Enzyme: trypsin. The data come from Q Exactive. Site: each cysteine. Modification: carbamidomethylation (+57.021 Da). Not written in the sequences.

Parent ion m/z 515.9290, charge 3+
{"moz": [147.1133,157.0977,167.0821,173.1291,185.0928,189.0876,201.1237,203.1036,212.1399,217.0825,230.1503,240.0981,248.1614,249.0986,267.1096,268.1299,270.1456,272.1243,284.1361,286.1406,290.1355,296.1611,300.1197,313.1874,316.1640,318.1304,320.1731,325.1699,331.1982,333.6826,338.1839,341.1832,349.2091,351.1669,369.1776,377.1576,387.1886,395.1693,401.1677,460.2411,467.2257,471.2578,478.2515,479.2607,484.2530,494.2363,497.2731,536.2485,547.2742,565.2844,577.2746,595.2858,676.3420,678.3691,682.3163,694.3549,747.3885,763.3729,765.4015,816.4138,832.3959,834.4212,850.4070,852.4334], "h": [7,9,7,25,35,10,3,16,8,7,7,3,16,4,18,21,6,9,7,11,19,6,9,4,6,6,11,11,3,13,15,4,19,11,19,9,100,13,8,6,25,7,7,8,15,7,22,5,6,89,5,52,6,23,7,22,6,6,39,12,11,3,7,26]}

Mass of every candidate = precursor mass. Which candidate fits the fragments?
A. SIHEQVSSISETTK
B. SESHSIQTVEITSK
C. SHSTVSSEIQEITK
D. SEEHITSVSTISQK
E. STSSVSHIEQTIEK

Chosen: A (SIHEQVSSISETTK).

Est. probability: 99%
Assigned peaks: [(147.1133, "y(1)"), (248.1614, "y(2)"), (349.2091, "y(3)"), (478.2515, "y(4)"), (565.2844, "y(5)"), (678.3691, "y(6)"), (765.4015, "y(7)"), (852.4334, "y(8)"), (201.1237, "b(2)"), (338.1839, "b(3)"), (467.2257, "b(4)"), (595.2858, "b(5)"), (694.3549, "b(6)"), (230.1503, "y(2)-H2O"), (331.1982, "y(3)-H2O"), (460.2411, "y(4)-H2O"), (547.2742, "y(5)-H2O"), (747.3885, "y(7)-H2O"), (834.4212, "y(8)-H2O"), (320.1731, "b(3)-H2O"), (577.2746, "b(5)-H2O"), (676.3420, "b(6)-H2O"), (763.3729, "b(7)-H2O"), (850.4070, "b(8)-H2O"), (173.1291, "a(2)"), (185.0928, "internal-TT-H2O"), (189.0876, "internal-SE-CO"), (203.1036, "internal-TT"), (217.0825, "internal-SE"), (249.0986, "internal-HE-H2O"), (267.1096, "internal-HE"), (300.1197, "internal-SET-H2O"), (318.1304, "internal-SET"), (377.1576, "internal-HEQ-H2O"), (395.1693, "internal-HEQ"), (494.2363, "internal-HEQV")]